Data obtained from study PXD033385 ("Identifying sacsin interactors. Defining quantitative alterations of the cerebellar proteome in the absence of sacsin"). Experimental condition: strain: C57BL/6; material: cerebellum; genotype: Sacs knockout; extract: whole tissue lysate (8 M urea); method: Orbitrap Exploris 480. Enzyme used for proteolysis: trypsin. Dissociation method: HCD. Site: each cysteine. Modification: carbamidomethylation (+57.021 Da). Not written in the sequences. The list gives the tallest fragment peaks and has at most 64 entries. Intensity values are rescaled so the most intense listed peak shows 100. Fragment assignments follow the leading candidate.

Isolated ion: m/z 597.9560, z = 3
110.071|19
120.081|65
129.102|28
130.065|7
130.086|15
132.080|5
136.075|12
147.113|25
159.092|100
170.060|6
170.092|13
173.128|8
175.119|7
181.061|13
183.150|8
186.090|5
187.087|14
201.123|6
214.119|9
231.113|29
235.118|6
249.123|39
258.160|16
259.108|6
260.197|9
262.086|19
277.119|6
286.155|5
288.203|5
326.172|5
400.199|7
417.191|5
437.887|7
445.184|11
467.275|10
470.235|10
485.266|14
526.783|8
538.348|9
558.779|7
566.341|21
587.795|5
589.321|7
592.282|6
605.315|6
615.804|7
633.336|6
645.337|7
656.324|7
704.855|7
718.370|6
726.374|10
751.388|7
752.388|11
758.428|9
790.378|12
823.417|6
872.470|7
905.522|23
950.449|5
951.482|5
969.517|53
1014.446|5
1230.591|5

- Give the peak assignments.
  immonium W (159.092); immonium F (120.081); y8 (969.517); a2 (249.123); y1-H2O (129.102); y1 (147.113); y8-CH4SO (905.522); int NM(ox) (262.086); immonium H (110.071); int WV-CO (258.160); y1-NH3 (130.086); y8²⁺ (485.266); b3-H2O (445.184); y2 (260.197); y6 (758.428); int VN (214.119); y9-CH4SO²⁺ (526.783); y7 (872.470); y9²⁺ (558.779); y10²⁺ (615.804); y5 (645.337); int WVN (400.199); y11-H2O²⁺ (656.324); parent-NH3³⁺ (592.282); b2 (277.119); b2-H2O (259.108); y10 (1230.591); int WV (286.155)

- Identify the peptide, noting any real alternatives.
  EFWVNM(ox)PNLM(ox)THLK (very high, 99%)

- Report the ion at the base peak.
  m/z 159.092, ion immonium W, the immonium ion of tryptophan.

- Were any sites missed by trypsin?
  None were missed.